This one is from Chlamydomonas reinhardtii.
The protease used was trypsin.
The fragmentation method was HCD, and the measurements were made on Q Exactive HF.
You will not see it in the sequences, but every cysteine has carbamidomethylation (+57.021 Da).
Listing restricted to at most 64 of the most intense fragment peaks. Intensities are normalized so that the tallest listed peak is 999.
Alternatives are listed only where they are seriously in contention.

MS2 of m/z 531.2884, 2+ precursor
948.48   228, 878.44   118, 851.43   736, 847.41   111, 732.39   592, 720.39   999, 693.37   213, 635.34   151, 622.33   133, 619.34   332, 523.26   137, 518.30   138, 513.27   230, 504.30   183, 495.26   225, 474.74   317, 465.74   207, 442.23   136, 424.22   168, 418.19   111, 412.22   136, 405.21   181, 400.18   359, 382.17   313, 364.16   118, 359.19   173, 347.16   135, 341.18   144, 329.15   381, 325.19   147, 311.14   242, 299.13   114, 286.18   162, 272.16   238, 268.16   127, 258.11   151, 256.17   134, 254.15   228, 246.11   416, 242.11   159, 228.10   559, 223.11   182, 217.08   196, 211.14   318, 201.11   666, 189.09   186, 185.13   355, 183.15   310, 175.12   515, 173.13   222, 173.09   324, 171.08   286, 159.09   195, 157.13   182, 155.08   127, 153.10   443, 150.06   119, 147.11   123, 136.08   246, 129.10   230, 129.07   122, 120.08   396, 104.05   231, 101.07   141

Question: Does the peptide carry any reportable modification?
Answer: None to report.

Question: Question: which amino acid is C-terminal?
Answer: Arginine, symbol R.

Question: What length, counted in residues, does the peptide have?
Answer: The peptide has 9 residues.

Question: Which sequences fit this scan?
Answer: LPMTTITER, 0.99

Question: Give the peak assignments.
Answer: y1 175.12; y3 405.21; y4 518.30; y5 619.34; y6 720.39; y7 851.43; y8 948.48; y8^2+ 474.74; b2 211.14; y8-H2O^2+ 465.74; a2 183.15; immonium M 104.05
Likely also present: TDDPMVVMR (2+), giving b2 217.08; y4 504.30; y5 635.34; y6 732.39; y7 847.41